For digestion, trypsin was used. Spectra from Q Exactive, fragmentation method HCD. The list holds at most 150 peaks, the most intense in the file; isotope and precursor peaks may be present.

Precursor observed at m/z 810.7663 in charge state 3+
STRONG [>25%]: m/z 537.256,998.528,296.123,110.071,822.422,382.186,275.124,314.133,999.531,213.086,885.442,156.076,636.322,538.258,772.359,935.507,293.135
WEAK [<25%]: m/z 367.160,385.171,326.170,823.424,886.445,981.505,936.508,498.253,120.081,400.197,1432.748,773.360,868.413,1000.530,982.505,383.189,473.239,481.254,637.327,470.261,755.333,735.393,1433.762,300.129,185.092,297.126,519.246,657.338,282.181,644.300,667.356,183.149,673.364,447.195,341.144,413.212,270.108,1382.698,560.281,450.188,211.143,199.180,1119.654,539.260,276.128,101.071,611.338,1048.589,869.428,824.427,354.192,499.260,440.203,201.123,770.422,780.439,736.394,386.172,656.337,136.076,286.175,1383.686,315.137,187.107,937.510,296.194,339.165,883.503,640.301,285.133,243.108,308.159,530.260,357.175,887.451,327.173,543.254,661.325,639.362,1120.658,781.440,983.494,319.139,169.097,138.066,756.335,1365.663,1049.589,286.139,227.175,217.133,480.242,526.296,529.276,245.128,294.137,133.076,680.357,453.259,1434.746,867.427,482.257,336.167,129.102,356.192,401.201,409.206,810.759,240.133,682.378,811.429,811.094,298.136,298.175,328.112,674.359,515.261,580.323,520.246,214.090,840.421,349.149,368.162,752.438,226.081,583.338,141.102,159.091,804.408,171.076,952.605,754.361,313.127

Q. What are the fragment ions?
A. 156.076 -> y1 +H, 293.135 -> y2 +H, 440.203 -> y3 +F, 537.256 -> y4 +P, 636.322 -> y5 +V, 735.393 -> y6 +V, 822.422 -> y7 +S, 935.507 -> y8 +L, 1048.589 -> y9 +I, 1432.748 -> y13, 213.086 -> b2 +DP, 326.170 -> b3 +I, 473.239 -> b4 +F, 530.260 -> b5 +G, 644.300 -> b6 +N, 772.359 -> b7 +Q, 885.442 -> b8 +I, 998.528 -> b9 +I, 1382.698 -> b13, 138.066 -> y1-18, 275.124 -> y2-18, 519.246 -> y4-18, 804.408 -> y7-18, 308.159 -> b3-18, 755.333 -> b7-17, 867.427 -> b8-18, 868.413 -> b8-17, 981.505 -> b9-17, 1365.663 -> b13-17, 185.092 -> a2, 298.175 -> a3, 810.759 -> p^3, 169.097 -> internal SV-18, 183.149 -> internal PI-28, 187.107 -> internal SV, 199.180 -> internal II-28, 201.123 -> internal LS, 211.143 -> internal PI, 217.133 -> internal PF-28, 227.175 -> internal II, 243.108 -> internal NQ, 245.128 -> internal PF, 285.133 -> internal FH, 286.175 -> internal TAI, 296.123 -> internal PDT-18, 296.194 -> internal VVP, 300.129 -> internal GNQ, 314.133 -> internal PDT, 319.139 -> internal FGN, 356.192 -> internal NQI, 382.186 -> internal PFH, 385.171 -> internal PDTA, 401.201 -> internal DTAI, 413.212 -> internal GNQI, 447.195 -> internal FGNQ, 481.254 -> internal VPFH, 498.253 -> internal PDTAI, 529.276 -> internal PIFGN, 611.338 -> internal PDTAIL, 657.338 -> internal PIFGNQ, 101.071 -> imm. Q, 110.071 -> imm. H, 120.081 -> imm. F, 214.090 -> b2 13C, 276.128 -> y2-18 13C, 294.137 -> y2 13C, 297.126 -> internal PDT-18 13C, 315.137 -> internal PDT 13C, 327.173 -> b3 13C, 383.189 -> internal PFH 13C, 386.172 -> internal PDTA 13C, 482.257 -> internal VPFH 13C, 499.260 -> internal PDTAI 13C, 520.246 -> y4-18 13C, 538.258 -> y4 13C, 539.260 -> y4 13C2, 637.327 -> y5 13C, 736.394 -> y6 13C, 756.335 -> b7-17 13C, 773.360 -> b7 13C, 811.094 -> p^3 13C, 811.429 -> p^3 13C2, 823.424 -> y7 13C, 824.427 -> y7 13C2, 886.445 -> b8 13C, 887.451 -> b8 13C2, 936.508 -> y8 13C, 937.510 -> y8 13C2, 982.505 -> b9-17 13C, 999.531 -> b9 13C, 1000.530 -> b9 13C2, 1049.589 -> y9 13C, 1433.762 -> y13 13C

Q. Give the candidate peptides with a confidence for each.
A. DPIFGNQIIPDTAILSVVPFHH
Estimated confidence: confident

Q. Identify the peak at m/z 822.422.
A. mz=822.422; ion=y7; description=the last 7 residues (SVVPFHH), charge 1+